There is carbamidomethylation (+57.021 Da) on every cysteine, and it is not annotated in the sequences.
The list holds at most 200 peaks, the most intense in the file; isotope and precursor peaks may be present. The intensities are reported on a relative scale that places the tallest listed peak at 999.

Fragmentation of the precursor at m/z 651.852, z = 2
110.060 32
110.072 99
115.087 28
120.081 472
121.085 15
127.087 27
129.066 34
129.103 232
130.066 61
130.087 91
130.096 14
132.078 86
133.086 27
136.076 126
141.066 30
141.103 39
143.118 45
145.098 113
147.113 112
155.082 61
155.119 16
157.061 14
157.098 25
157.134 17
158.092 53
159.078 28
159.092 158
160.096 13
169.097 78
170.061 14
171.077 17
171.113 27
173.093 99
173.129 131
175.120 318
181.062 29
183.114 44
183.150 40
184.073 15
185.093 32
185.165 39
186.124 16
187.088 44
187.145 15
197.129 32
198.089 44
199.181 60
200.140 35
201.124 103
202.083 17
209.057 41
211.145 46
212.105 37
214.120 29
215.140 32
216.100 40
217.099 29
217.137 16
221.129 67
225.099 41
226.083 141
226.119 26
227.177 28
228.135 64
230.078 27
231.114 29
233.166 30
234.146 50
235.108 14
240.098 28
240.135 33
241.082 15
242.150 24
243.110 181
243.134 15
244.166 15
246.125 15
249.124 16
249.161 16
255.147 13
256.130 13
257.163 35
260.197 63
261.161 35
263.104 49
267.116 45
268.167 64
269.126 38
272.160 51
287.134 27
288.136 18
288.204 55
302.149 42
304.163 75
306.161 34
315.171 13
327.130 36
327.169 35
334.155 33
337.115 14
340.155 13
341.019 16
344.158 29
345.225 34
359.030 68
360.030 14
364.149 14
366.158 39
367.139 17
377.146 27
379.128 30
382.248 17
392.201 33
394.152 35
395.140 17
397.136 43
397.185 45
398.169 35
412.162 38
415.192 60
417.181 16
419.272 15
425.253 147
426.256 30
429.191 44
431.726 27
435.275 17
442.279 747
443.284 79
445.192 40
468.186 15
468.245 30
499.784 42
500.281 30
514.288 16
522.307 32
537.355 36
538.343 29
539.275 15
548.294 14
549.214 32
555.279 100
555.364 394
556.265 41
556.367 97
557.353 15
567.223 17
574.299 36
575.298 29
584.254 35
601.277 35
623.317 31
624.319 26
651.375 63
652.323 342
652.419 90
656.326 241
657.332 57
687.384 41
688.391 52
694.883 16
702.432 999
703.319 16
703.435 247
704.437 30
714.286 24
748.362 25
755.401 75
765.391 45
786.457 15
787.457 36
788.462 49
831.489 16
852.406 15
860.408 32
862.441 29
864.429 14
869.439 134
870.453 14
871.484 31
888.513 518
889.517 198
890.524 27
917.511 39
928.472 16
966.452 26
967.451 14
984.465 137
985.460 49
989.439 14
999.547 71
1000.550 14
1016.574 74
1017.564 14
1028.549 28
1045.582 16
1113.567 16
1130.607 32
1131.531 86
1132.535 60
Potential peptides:
1) ATNQWFLPAVR (low)
2) ATNQWFIPAVR (low)
The sequence fits with Ile and with Leu.
Neutral mass: 1301.689 Da
Peak labels, assuming the first:
120.08 imm F
121.09 imm F 13C
141.10 int(PA-CO)
143.12 int(AV-CO)
145.10 a2
155.08 b2-H2O
158.09 y1-NH3
159.09 imm W
160.10 imm W 13C
169.10 int(PA)
171.11 int(AV)
173.09 b2
175.12 y1
183.15 int(LP-CO)
198.09 int(TN-H2O)
211.15 int(LP)
216.10 int(TN)
233.17 int(FL-CO)
243.11 int(NQ)
257.16 y2-NH3
261.16 int(FL)
268.17 int(PAV)
269.13 b3-H2O
287.13 b3
306.16 int(WF-CO)
334.16 int(WF)
344.16 int(TNQ)
345.23 y3
397.19 b4-H2O
398.17 b4-NH3
415.19 b4
425.25 y4-NH3
426.26 y4-NH3 13C
429.19 int(NQW)
442.28 y4
443.28 y4 13C
538.34 y5-NH3
555.36 y5
556.37 y5 13C
575.30 int(QWFL)
584.25 b5-NH3
601.28 b5
702.43 y6
703.44 y6 13C
704.44 y6 13C2
871.48 y7-NH3
888.51 y7
889.52 y7 13C
890.52 y7 13C2
999.55 y8-NH3
1000.55 y8-NH3 13C
1016.57 y8
1130.61 y9

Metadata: The sample was taken from Homo sapiens. Fragmentation: HCD.